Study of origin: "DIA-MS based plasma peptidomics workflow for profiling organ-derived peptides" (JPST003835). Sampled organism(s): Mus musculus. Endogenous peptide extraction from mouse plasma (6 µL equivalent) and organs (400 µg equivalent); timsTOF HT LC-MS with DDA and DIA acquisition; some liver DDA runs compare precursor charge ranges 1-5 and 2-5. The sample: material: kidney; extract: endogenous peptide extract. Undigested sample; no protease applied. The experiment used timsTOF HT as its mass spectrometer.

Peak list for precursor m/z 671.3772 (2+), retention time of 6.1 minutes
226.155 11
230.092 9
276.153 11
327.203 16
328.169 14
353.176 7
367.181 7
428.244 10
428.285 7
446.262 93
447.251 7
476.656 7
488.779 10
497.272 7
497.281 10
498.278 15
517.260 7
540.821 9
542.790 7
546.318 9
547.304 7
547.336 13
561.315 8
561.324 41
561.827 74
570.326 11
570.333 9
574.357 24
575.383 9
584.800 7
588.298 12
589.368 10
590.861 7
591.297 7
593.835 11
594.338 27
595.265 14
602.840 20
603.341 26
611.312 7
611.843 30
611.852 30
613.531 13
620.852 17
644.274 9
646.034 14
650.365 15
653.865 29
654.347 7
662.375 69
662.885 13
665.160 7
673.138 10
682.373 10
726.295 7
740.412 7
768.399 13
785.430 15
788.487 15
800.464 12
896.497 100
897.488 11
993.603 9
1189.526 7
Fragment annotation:
226.155,internal-KP
327.203,internal-PKT
328.169,b3
428.244,y4-H2O
446.262,y4
497.281,b9++
561.324,b10++
574.357,y5
602.840,b11-H2O++
603.341,b11-NH3++
611.852,b11++
662.375,p-H2O++
740.412,a7
768.399,b7
788.487,y7
896.497,b8
Sequence: GRNPETLKPKTT - 0.99
Modifications: none | Share of listed intensity explained: 46% | Bonds covered: 7 of 11 | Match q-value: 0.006